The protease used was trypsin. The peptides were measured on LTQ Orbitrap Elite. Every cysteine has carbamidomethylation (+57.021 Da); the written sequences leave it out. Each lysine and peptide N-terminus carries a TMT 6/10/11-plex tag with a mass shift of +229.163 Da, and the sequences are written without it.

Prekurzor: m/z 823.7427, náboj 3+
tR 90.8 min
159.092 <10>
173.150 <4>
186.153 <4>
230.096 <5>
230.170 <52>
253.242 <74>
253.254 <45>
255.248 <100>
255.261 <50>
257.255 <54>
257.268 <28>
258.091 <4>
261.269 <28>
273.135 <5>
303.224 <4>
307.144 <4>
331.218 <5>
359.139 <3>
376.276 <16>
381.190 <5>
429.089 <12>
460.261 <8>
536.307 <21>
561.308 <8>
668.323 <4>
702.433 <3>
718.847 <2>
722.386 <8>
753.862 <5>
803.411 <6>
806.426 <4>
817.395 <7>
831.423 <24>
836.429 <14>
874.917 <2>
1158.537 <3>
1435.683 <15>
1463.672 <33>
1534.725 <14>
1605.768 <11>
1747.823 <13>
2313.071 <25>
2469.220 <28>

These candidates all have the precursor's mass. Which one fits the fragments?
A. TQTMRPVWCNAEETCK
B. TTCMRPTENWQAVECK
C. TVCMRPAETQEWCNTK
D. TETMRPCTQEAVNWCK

The answer is D. A count of matched b and y ions gives 3 for A, 4 for B, 3 for C and 11 for D.

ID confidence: 99%
Identified fragments: whole tag = 230.170; b10 = 1463.672; precursor = 2469.220; b5-NH3 = 831.423; y2 = 536.307; y1 = 376.276; a10 = 1435.683; b11 = 1534.725; y4 = 836.429; b13 = 1747.823; Imm-W = 159.092; b3 = 561.308; y3 = 722.386; b2 = 460.261; b12^2 = 817.395; b1 = 331.218; y10-H2O^2 = 753.862; a1 = 303.224; int. PCT = 359.139